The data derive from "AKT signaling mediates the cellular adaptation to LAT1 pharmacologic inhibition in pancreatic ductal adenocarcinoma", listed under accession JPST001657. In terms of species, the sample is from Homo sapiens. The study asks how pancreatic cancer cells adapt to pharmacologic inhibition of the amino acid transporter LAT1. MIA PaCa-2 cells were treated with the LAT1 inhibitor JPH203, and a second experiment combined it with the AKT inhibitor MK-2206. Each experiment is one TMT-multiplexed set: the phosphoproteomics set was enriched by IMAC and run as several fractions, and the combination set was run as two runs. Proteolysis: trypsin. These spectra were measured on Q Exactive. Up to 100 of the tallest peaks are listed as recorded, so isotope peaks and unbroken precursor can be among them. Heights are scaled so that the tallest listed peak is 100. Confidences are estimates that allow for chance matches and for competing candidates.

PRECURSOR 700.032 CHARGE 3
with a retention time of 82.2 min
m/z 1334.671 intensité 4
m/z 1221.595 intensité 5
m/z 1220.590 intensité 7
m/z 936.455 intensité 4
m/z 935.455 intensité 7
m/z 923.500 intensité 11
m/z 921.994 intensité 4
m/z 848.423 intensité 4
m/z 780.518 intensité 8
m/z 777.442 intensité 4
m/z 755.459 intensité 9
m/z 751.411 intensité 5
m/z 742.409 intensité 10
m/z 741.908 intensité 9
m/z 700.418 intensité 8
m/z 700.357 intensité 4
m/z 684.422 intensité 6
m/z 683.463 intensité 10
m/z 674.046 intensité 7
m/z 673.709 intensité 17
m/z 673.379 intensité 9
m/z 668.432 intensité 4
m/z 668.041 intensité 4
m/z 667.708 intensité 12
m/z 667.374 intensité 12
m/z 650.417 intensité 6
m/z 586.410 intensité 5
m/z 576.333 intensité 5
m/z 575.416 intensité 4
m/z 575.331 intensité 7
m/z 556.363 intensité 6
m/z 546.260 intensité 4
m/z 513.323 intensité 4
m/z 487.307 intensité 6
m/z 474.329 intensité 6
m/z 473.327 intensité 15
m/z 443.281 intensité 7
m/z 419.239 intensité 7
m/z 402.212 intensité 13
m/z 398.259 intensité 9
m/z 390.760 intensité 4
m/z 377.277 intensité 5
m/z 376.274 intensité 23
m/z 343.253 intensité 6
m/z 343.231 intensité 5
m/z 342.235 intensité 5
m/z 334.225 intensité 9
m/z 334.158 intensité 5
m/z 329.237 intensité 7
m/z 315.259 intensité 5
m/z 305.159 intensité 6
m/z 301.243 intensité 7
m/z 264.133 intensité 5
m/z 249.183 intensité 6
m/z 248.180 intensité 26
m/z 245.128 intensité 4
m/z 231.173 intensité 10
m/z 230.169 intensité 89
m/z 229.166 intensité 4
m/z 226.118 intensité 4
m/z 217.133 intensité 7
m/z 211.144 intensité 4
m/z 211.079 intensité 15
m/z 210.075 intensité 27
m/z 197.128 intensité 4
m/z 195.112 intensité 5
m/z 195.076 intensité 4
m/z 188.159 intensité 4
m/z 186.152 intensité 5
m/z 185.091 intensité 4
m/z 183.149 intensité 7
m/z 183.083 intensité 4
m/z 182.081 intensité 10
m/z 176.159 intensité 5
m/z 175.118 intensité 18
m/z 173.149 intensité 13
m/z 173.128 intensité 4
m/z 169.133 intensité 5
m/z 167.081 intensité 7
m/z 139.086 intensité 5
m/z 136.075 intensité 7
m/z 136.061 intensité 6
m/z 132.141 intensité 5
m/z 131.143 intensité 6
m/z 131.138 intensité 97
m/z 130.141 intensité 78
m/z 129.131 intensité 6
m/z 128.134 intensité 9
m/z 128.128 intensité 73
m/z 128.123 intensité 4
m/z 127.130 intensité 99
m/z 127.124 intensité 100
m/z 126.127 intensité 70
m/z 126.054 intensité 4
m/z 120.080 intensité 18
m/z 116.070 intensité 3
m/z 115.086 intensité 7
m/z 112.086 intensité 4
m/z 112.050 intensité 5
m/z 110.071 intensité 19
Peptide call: (+229.16)-VS(+79.97)IRLPSTSGSEGVPFR (prob. 0.98)
Molecular formula: C86[13C]4H150N24[15N]O30P | Calculated mass: 2097.0823 Da | Cleavages seen: 7 of 16 | From protein: Ephrin type-A receptor 2 (EPHA2, P29317) | Position in protein: 891-907 | Species: Homo sapiens | Measured neutral mass: 2097.074 Da | Order not shown by the fragments: S2-L5, P6-T8, G10-E12, G13-V14, P15-F16
Peak assignments:
mz,ion
175.118,y1 +R
419.239,y3 +PF
575.331,y5 +GV
848.423,y8 +GSE
935.455,y9 +S
1220.590,y12 +PST
329.237,b1 +(+229.16)-V
305.159,y2-17
402.212,y3-17
398.259,b2-98
334.225,b4-98^2
741.908,b13-98^2
301.243,a1
667.374,prec-98^3
112.086,imm. R-17
120.080,imm. F
230.169,cleaved tag
126.127,reporter ion
127.124,reporter ion
127.130,reporter ion
128.123,reporter ion
128.128,reporter ion
128.134,reporter ion
129.131,reporter ion
130.141,reporter ion
131.138,reporter ion
131.143,reporter ion
132.141,reporter ion iso1
231.173,cleaved tag iso1
576.333,y5 iso1
667.708,prec-98^3 iso1
668.041,prec-98^3 iso2
742.409,b13-98^2 iso1
936.455,y9 iso1
1221.595,y12 iso1